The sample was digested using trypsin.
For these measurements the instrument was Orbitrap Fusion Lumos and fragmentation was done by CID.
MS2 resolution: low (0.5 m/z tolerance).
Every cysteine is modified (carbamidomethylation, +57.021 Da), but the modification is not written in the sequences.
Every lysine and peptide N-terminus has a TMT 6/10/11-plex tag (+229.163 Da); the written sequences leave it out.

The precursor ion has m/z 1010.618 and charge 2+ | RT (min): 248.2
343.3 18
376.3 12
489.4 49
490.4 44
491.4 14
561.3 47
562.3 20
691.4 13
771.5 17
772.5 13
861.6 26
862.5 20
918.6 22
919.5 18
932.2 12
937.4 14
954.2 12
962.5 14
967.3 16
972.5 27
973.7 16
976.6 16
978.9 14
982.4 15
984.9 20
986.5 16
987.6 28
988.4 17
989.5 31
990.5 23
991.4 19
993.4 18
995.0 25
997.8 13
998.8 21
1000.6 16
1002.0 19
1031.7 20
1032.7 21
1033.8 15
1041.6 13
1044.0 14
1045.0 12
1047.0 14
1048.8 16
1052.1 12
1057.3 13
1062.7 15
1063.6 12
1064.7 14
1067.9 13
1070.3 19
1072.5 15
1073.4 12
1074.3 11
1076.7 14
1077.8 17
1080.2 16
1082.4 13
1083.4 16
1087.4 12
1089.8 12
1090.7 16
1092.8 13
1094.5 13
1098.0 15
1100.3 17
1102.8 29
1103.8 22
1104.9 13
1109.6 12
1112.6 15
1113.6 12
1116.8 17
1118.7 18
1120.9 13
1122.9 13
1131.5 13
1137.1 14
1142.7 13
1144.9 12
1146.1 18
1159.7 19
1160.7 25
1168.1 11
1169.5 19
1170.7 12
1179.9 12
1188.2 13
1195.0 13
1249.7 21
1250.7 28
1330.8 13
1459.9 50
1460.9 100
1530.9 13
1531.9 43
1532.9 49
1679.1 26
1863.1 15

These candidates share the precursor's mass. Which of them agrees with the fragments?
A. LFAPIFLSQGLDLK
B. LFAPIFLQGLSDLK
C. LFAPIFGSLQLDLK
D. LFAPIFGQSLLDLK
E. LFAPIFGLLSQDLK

Candidate B, LFAPIFLQGLSDLK.

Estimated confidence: 0.90
Fragment ions: 343.3 b1, 376.3 y1, 489.4 y2, 561.3 b3, 562.3 b3 isotope, 691.4 y4, 771.5 b5, 861.6 y6, 918.6 b6, 972.5 y7-NH3, 973.7 y7-NH3 isotope, 989.5 y7, 990.5 y7 isotope, 1031.7 b7, 1102.8 y8, 1103.8 y8 isotope, 1142.7 b8-NH3, 1159.7 b8, 1249.7 y9, 1459.9 y11, 1530.9 y12, 1531.9 b12, 1532.9 b12 isotope